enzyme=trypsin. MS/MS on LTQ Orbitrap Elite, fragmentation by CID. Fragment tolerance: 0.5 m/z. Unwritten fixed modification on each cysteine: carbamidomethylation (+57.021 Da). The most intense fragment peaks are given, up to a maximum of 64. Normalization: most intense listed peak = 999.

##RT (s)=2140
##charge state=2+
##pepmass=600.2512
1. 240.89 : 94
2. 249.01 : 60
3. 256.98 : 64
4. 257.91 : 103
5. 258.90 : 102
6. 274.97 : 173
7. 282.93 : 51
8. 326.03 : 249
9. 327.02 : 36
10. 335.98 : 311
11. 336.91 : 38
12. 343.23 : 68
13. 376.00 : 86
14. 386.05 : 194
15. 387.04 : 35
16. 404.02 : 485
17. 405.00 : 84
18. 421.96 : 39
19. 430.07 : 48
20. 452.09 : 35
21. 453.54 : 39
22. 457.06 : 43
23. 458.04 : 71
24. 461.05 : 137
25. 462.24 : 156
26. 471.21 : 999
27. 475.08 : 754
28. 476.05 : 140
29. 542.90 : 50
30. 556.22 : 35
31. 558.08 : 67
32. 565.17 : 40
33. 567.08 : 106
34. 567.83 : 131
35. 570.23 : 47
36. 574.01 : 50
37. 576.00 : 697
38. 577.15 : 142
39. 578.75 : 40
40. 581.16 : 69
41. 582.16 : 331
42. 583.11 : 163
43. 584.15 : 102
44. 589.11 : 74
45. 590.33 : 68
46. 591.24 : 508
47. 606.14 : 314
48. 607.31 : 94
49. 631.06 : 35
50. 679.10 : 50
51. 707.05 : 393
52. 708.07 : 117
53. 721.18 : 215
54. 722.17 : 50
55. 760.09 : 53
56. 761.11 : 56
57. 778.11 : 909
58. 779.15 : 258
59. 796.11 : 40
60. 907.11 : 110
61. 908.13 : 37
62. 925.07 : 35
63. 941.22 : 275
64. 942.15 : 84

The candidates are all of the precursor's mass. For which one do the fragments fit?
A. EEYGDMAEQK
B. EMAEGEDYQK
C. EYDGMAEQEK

Chosen: A (EEYGDMAEQK). b and y ions matched in the spectrum: 12 for A, 3 for B and 3 for C.

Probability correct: 0.99
Fragment ions:
240.89 → b2-H2O
256.98 → y2-H2O
257.91 → y2-NH3
258.90 → b2
274.97 → y2
386.05 → y3-H2O
404.02 → y3
405.00 → y3+i
421.96 → b3
457.06 → y4-H2O
458.04 → y4-NH3
461.05 → b4-H2O
462.24 → y8-H2O^2
471.21 → y8^2
475.08 → y4
476.05 → y4+i
576.00 → b5-H2O
577.15 → b5-H2O+i
589.11 → y5-NH3
591.24 → precursor-H2O^2
606.14 → y5
607.31 → y5+i
707.05 → b6-H2O
708.07 → b6-H2O+i
721.18 → y6
722.17 → y6+i
760.09 → y7-H2O
761.11 → y7-NH3
778.11 → y7
779.15 → y7+i
796.11 → b7
907.11 → b8-H2O
908.13 → b8-H2O+i
925.07 → b8
941.22 → y8
942.15 → y8+i